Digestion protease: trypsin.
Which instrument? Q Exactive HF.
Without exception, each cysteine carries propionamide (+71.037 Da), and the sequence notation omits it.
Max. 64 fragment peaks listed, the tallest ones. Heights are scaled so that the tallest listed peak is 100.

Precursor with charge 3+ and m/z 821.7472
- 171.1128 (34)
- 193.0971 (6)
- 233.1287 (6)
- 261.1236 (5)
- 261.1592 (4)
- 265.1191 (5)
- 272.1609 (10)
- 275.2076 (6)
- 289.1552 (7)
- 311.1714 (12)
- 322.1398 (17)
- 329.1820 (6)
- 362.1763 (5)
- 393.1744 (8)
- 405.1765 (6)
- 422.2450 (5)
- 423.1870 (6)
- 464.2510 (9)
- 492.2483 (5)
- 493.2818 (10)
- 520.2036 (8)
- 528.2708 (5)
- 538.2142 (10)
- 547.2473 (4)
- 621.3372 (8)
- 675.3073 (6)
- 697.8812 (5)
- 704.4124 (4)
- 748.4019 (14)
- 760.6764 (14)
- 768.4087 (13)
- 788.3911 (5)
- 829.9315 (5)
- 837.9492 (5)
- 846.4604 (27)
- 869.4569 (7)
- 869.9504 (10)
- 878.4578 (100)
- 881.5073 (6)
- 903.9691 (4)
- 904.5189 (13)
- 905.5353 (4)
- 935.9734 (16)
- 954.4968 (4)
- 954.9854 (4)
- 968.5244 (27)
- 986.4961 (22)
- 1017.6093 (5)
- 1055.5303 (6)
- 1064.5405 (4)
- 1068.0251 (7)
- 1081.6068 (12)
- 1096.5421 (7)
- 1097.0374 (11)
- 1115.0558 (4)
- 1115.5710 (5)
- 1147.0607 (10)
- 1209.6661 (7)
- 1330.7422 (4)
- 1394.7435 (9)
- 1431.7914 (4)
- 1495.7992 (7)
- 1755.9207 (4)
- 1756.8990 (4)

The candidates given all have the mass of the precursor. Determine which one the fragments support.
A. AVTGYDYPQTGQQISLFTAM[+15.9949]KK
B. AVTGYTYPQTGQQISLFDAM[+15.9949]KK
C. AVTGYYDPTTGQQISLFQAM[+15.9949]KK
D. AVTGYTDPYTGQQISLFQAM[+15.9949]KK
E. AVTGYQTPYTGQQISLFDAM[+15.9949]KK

D, namely AVTGYTDPYTGQQISLFQAM[+15.9949]KK. Per candidate, the matched b and y ions number 11 for A, 12 for B, 22 for C, 25 for D and 11 for E.

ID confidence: firm
Ion assignments:
* 171.1128 = b2
* 233.1287 = internal-PY-CO
* 261.1236 = internal-PY
* 261.1592 = internal-LF
* 265.1191 = internal-YT
* 272.1609 = b3
* 275.2076 = y2
* 311.1714 = y5++
* 322.1398 = internal-TGY
* 329.1820 = b4
* 422.2450 = y3
* 423.1870 = internal-TGYT
* 464.2510 = a5
* 492.2483 = b5
* 493.2818 = y4
* 547.2473 = internal-PYTGQ
* 621.3372 = y5
* 675.3073 = internal-PYTGQQ
* 697.8812 = y12++
* 704.4124 = y6-CH4SO
* 748.4019 = y13++
* 768.4087 = y6
* 829.9315 = y14++
* 846.4604 = y15-CH4SO++
* 869.4569 = y15-H2O++
* 869.9504 = y15-NH3++
* 878.4578 = y15++
* 903.9691 = y16-CH4SO++
* 935.9734 = y16++
* 954.4968 = y17-CH4SO++
* 968.5244 = y8
* 986.4961 = y17++
* 1017.6093 = y9-CH4SO
* 1064.5405 = y19-CH4SO++
* 1068.0251 = y18++
* 1081.6068 = y9
* 1096.5421 = y19++
* 1097.0374 = y19++ isotope
* 1147.0607 = y20++
* 1209.6661 = y10
* 1330.7422 = y12-CH4SO
* 1394.7435 = y12
* 1431.7914 = y13-CH4SO
* 1495.7992 = y13
* 1755.9207 = y15